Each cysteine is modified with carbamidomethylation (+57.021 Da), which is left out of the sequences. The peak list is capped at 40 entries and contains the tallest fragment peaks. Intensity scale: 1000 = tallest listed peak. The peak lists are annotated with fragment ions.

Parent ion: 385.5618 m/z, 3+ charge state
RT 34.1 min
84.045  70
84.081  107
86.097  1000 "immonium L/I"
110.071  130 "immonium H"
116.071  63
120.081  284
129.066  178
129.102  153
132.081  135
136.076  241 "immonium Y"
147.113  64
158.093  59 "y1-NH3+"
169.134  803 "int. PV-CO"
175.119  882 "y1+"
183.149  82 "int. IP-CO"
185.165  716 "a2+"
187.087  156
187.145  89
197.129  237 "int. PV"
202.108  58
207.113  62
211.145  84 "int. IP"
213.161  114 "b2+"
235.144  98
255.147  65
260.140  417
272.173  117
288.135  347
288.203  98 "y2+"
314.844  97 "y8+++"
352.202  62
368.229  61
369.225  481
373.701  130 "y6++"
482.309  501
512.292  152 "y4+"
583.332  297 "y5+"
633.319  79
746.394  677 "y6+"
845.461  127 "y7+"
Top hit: VIPVYASHLR
ID confidence: very strong, 99%
Molecular formula: C54H87N15O13
Calculated mass: 1153.6608 Da
Mass error: +2.4 ppm
Cleavages seen: 7 of 9
Order not fixed by the main ion series: V1-I2, S7-H8

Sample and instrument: This one is from Streptomyces peucetius subsp. caesius. enzyme=trypsin. Instrument: Q Exactive HF, HCD.